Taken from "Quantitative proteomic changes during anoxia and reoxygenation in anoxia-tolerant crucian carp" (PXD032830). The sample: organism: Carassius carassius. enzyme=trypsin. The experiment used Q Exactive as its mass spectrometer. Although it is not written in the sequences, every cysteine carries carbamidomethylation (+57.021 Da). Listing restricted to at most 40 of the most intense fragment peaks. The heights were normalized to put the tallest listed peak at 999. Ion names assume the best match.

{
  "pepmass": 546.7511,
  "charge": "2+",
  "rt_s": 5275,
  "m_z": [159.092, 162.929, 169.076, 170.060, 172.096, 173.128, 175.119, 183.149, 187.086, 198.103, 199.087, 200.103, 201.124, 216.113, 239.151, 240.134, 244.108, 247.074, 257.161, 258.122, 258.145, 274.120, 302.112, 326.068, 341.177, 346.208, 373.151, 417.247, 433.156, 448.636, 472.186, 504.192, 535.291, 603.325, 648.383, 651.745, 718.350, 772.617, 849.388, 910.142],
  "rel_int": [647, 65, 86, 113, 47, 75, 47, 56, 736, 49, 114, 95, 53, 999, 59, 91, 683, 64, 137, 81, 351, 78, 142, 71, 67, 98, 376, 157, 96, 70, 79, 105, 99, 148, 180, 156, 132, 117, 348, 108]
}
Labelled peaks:
346.208	y3+ +AQK
417.247	y4+ +A
603.325	y5+ +W
718.350	y6+ +D
849.388	y7+ +M
244.108	b2+ +GW
257.161	y2-H2O+
258.145	y2-NH3+
216.113	a2+
200.103	int AQ
247.074	int MD
258.122	int WA
274.120	int DW-CO
302.112	int DW
373.151	int DWA
433.156	int WMD
504.192	int MDWA
159.092	W immonium
Best candidate: GWMDWAAQK
Certainty: 99%
Modifications: none; Formula: C50H69N13O13S; Precursor error: +1.6 ppm; Intensity explained: 65%; Backbone bonds with an ion: 5 of 8; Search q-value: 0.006; Precursor neutral mass: 1091.488 Da; Residues the ladder does not order: G1-W2, A7-K9